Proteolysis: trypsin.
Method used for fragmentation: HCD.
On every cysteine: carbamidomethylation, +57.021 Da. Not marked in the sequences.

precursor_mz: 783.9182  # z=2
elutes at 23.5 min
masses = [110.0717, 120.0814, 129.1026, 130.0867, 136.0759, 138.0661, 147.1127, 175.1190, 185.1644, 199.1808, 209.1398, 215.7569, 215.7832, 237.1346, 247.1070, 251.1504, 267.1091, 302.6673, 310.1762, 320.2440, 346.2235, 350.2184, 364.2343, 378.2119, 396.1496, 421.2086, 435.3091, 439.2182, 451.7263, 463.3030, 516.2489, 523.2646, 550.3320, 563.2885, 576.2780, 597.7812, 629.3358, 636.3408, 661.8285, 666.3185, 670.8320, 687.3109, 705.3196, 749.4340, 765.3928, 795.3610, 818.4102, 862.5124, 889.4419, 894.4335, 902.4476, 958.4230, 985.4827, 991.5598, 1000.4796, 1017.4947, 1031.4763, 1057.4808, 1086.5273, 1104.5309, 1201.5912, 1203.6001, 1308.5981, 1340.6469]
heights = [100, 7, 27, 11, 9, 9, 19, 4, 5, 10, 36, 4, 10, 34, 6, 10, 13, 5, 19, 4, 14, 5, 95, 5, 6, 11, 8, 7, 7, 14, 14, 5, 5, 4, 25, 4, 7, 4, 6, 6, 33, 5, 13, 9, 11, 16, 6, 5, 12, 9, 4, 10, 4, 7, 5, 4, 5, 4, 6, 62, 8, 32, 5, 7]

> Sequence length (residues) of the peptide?
Number of residues: 13.

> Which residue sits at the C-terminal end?
Lysine, written K.

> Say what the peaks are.
mz,ion
147.1127,y1
310.1762,y2
439.2182,y3
576.2780,y4
705.3196,y5
818.4102,y6
889.4419,y7
1017.4947,y8
1104.5309,y9
1203.6001,y10
1340.6469,y11
670.8320,y11^2
364.2343,b3
463.3030,b4
550.3320,b5
749.4340,b7
862.5124,b8
991.5598,b9
629.3358,b11^2
129.1026,y1-18
130.0867,y1-17
421.2086,y3-18
687.3109,y5-18
1000.4796,y8-17
1086.5273,y9-18
661.8285,y11-18^2
346.2235,b3-18
199.1808,a2
435.3091,a4
209.1398,HV-28 internal
237.1346,HV internal
251.1504,LH internal
267.1091,EH internal
350.2184,LHV internal
396.1496,EHE internal
110.0717,immonium H
136.0759,immonium Y

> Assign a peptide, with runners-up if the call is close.
LLHVSQAIEHEYK
Est. probability: 0.99
Alternative assignments: none

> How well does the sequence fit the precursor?
We calculate m/z 783.9174, so the error is +1.1 ppm.

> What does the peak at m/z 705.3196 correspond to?
m/z 705.3196 = y5; the last 5 residues (EHEYK), charge 1+.

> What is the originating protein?
Steroid dehydrogenase (A0A068Y2P2), residues 82 to 94.